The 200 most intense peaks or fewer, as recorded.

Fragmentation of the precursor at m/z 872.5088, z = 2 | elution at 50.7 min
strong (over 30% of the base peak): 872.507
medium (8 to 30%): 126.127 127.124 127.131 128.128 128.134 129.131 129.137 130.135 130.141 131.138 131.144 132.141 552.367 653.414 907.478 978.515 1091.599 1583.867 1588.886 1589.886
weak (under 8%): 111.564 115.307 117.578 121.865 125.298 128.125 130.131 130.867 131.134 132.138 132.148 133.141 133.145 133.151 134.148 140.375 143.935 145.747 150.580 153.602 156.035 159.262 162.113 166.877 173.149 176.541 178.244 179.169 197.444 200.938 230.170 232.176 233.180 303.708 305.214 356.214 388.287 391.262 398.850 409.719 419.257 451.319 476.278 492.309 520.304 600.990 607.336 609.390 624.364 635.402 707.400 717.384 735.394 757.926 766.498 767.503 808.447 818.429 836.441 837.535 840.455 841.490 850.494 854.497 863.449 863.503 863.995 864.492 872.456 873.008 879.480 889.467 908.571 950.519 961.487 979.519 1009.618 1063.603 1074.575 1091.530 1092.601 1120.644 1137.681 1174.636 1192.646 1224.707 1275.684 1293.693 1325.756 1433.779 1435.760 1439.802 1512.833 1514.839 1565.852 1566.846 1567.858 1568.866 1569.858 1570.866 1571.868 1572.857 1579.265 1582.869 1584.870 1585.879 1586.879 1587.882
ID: (tmtpro)-NTSQTAAITTK(tmtpro)
Certainty: 0.99
Runners-up: -
Modifications: a TMTpro tag on the N-terminus and a TMTpro tag on K11
Elemental formula: C62[13C]14H132N16[15N]4O25
Calculated mass: 1743.0024 Da
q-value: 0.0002
Protein: Serine/threonine-protein phosphatase 4 regulatory subunit 3A (PPP4R3A, Q6IN85)
Residues: 787-797
Peak identities:
126.127,tag reporter
127.124,tag reporter
127.131,tag reporter
128.125,tag reporter
128.128,tag reporter
128.134,tag reporter
129.131,tag reporter
129.137,tag reporter
130.131,tag reporter
130.135,tag reporter
130.141,tag reporter
131.134,tag reporter
131.138,tag reporter
131.144,tag reporter
132.138,tag reporter
132.141,tag reporter
132.148,tag reporter
133.141,tag reporter
133.145,tag reporter
133.151,tag reporter
134.148,tag reporter
305.214,intact tag
391.262,a1
419.257,b1
451.319,y1
492.309,a2
520.304,b2
552.367,y2
607.336,b3
635.402,y3-H2O
653.414,y3
707.400,a4
717.384,b4-H2O
735.394,b4
766.498,y4
767.503,y4 iso1
808.447,a5
818.429,b5-H2O
836.441,b5
837.535,y5
863.503,precursor-H2O++
863.995,precursor-NH3++
864.492,precursor-NH3++ iso1
872.507,precursor++
873.008,precursor++ iso1
879.480,a6
889.467,b6-H2O
907.478,b6
908.571,y6
950.519,a7
961.487,b7-NH3
978.515,b7
979.519,b7 iso1
1009.618,y7
1063.603,a8
1074.575,b8-NH3
1091.599,b8
1092.601,b8 iso1
1120.644,y8-NH3
1137.681,y8
1174.636,b9-H2O
1192.646,b9
1224.707,y9
1275.684,b10-H2O
1293.693,b10
1325.756,y10

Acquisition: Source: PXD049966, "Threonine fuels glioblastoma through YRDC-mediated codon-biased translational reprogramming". Organism of origin: Homo sapiens. The sample: strain: GSC456; material: glioblastoma stem cells; health: glioblastoma; fraction: 04. Digestion enzyme: trypsin. Mass spectrometer Orbitrap Fusion Lumos, fragmentation HCD.